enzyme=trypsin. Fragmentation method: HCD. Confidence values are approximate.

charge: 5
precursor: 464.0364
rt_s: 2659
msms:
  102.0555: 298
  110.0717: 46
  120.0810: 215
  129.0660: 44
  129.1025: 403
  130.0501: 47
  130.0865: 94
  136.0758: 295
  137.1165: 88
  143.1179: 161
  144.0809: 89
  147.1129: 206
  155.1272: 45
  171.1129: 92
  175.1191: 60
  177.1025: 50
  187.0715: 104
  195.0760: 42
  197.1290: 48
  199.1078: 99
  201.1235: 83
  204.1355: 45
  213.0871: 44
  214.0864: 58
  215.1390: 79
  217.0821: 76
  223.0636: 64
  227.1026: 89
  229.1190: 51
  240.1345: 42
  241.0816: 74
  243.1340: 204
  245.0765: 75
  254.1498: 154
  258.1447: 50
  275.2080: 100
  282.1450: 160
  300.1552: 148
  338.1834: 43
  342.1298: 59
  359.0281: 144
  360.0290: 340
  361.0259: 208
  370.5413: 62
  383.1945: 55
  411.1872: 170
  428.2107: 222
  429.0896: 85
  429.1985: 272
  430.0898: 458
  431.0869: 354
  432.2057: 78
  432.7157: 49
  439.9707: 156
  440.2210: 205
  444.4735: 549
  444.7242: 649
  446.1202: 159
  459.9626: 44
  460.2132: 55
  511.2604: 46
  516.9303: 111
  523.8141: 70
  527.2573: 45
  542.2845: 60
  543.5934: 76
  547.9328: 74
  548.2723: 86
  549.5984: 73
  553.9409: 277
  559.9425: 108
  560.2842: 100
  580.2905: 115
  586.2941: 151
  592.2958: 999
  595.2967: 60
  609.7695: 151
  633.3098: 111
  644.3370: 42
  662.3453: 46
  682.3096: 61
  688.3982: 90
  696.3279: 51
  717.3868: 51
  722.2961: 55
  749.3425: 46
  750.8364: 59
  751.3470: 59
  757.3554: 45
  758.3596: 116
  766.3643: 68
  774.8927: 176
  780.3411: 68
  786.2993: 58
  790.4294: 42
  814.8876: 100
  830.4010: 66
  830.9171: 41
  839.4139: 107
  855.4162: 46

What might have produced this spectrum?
{"EGLELPEDEEEKKKQ[Deamidated]EEKK": "99%"}

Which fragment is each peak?
102.06 a1, 129.10 y1-H2O, 130.09 y1-NH3, 147.11 y1, 187.07 b2, 258.14 y4-H2O 2+, 275.21 y2, 282.15 b3-H2O, 300.16 b3, 342.13 internal PED, 411.19 b4-H2O, 429.20 b4, 516.93 y12 3+, 523.81 y8 2+, 542.28 b5, 559.94 y13 3+, 592.30 y14 3+, 595.30 b15 3+, 774.89 y12 2+, 790.43 y6, 830.40 y13-H2O 2+, 839.41 y13 2+

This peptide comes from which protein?
Putative heat shock protein HSP 90-alpha A5 (HSP90AA5P, Q58FG0), residues 232 to 250; it is shared, with other genes numbering 1.